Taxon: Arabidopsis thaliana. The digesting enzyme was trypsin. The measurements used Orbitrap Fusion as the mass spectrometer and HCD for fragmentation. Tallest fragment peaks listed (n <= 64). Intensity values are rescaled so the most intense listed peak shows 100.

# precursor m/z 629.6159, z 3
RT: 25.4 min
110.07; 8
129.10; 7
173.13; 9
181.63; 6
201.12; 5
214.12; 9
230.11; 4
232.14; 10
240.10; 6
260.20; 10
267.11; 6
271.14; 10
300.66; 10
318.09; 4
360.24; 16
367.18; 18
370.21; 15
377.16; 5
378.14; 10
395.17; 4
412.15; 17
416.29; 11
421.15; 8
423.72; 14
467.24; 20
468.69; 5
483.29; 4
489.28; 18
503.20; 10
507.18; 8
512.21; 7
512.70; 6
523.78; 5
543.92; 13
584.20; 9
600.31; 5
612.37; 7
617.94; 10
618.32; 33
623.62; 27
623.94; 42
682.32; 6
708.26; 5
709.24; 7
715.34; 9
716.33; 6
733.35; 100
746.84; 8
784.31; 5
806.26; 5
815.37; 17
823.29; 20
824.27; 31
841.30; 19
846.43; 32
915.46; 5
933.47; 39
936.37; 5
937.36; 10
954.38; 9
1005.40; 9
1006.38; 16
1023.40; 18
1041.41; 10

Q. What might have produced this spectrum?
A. QEHESDDLSIDEEKGR [99%]

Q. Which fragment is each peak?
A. 232.14 y2 | 360.24 y3 | 489.28 y4 | 618.32 y5 | 733.35 y6 | 367.18 y6++ | 846.43 y7 | 423.72 y7++ | 933.47 y8 | 467.24 y8++ | 523.78 y9++ | 682.32 y12++ | 746.84 y13++ | 815.37 y14++ | 543.92 y14+++ | 395.17 b3 | 841.30 b7 | 421.15 b7++ | 954.38 b8 | 1041.41 b9 | 600.31 y5-H2O | 300.66 y5-H2O++ | 715.34 y6-H2O | 716.33 y6-NH3 | 915.46 y8-H2O | 240.10 b2-H2O | 377.16 b3-H2O | 378.14 b3-NH3 | 507.18 b4-NH3 | 708.26 b6-H2O | 709.24 b6-NH3 | 823.29 b7-H2O | 824.27 b7-NH3 | 412.15 b7-H2O++ | 936.37 b8-H2O | 937.36 b8-NH3 | 468.69 b8-H2O++ | 1023.40 b9-H2O | 512.21 b9-H2O++ | 512.70 b9-NH3++ | 230.11 a2 | 623.62 precursor-H2O+++ | 623.94 precursor-NH3+++ | 173.13 int LS-CO | 201.12 int LS | 267.11 int EH | 318.09 int SDD | 110.07 immonium H